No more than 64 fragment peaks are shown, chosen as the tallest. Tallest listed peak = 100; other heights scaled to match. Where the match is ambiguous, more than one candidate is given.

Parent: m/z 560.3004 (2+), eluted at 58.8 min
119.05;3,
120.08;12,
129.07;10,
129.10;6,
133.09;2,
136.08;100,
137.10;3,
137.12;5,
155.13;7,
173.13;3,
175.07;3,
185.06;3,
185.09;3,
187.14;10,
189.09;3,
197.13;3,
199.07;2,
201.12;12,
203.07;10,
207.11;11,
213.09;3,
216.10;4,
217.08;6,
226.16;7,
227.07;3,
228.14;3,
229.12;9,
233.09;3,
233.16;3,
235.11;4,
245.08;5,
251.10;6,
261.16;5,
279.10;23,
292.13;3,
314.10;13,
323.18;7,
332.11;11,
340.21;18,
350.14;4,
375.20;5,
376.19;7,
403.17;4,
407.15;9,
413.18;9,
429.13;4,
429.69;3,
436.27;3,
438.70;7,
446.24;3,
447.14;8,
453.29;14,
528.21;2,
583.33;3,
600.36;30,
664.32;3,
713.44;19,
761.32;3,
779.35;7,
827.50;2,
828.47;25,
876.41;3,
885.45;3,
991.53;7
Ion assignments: y(1) at 155.13 | y(2) at 226.16 | y(3) at 340.21 | y(4) at 453.29 | y(5) at 600.36 | y(6) at 713.44 | y(7) at 828.47 | y(8) at 991.53 | b(2) at 129.07 | b(3) at 292.13 | b(4) at 407.15 | y(1)-H2O at 137.12 | y(3)-NH3 at 323.18 | y(4)-NH3 at 436.27 | y(5)-NH3 at 583.33 | internal DI-CO at 201.12 | internal AY-CO at 207.11 | internal LN at 228.14 | internal DI at 229.12 | internal IF-CO at 233.16 | internal AY at 235.11 | internal YD-CO at 251.10 | internal IF at 261.16 | internal YD at 279.10 | internal AYD at 350.14 | internal FLN at 375.20 | internal DIF at 376.19 | internal FLNA at 446.24 | Imm-F at 120.08 | Imm-Y at 136.08
Peptide matches:
- GAYDIFLNAK[Label:13C(6)15N(2)]	very strong, 99%
PTMs: a heavy SILAC label on K10
Intensity explained: 70%
Cleavages seen: 8 of 9
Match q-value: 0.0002
Precursor neutral mass: 1118.586 Da
Stretches of unproven order: G1-A2

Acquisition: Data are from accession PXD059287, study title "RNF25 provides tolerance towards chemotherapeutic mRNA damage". This one is from Homo sapiens. Protease: trypsin. The measurements used Q Exactive Plus as the mass spectrometer and HCD for fragmentation.